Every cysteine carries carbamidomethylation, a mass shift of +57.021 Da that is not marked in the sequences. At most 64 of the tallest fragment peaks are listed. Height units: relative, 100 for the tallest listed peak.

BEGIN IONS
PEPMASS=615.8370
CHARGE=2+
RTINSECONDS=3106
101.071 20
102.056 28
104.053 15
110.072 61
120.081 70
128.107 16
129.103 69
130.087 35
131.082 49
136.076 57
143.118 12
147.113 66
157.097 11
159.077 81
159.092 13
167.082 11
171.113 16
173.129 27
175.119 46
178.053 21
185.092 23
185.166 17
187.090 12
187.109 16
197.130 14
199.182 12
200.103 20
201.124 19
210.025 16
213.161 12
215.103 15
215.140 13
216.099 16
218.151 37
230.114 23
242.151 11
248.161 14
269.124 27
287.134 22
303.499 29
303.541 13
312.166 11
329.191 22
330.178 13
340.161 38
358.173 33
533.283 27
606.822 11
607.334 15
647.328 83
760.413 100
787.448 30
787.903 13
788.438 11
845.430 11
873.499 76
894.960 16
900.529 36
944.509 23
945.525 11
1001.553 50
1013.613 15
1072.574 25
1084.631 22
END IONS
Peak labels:
m/z 175.12: y1+ +R
m/z 329.19: y3+ +GP
m/z 533.28: y5+ +GF
m/z 647.33: y6+ +N
m/z 760.41: y7+ +L
m/z 873.50: y8+ +L
m/z 1001.55: y10+ +GA
m/z 159.08: b2+ +SA
m/z 230.11: b3+ +A
m/z 287.13: b4+ +G
m/z 358.17: b5+ +A
m/z 312.17: y3-NH3+
m/z 269.12: b4-H2O+
m/z 340.16: b5-H2O+
m/z 131.08: a2+
m/z 330.18: a5+
m/z 606.82: p-H2O++
m/z 200.10: internal AAG
m/z 242.15: internal GAL
m/z 120.08: immonium F
Sequence: SAAGALLNGFGPR 99%
PTMs: none
Mass error: +6.3 ppm

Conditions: The origin of the sample is Cohnella sp. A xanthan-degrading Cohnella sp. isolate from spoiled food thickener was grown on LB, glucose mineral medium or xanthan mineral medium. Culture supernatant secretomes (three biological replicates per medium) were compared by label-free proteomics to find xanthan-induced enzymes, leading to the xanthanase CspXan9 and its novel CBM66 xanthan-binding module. Enzyme used for proteolysis: trypsin. These are HCD spectra acquired on Q Exactive HF.